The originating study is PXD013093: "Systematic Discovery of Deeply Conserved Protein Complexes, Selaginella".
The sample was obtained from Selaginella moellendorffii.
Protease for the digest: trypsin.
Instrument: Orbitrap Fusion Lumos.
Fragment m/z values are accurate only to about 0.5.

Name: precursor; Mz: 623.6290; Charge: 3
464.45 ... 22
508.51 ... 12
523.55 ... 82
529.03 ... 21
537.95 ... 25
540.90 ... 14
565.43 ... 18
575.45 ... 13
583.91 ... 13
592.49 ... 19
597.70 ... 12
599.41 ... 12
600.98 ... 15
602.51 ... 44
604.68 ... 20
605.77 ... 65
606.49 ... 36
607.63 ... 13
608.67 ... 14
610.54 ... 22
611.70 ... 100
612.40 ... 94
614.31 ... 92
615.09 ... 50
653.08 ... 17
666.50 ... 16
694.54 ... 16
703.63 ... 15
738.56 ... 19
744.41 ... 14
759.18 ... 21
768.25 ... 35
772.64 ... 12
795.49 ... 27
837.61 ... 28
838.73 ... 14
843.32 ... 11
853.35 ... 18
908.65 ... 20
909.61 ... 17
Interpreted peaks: 464.45 y4 or b9-H2O++, 537.95 b10++, 565.43 y5, 599.41 b5, 602.51 b11++, 653.08 b12++, 666.50 y6, 703.63 b13++, 768.25 b14++, 795.49 y7
Interpretation: RALEEATSSEETTESTK 90%
Modified residues: none | Theoretical neutral mass: 1867.8647 Da | Error: +0.3 ppm | Share of listed intensity explained: 20% | Bonds covered: 6 of 16 | Protein match: Uncharacterized protein (SELMODRAFT_153968, D8S0R8) | Protein positions: 327-343 | Measured neutral mass: 1867.865 Da | Order not fixed by the main ion series: R1-E5, A6-E10, S15-K17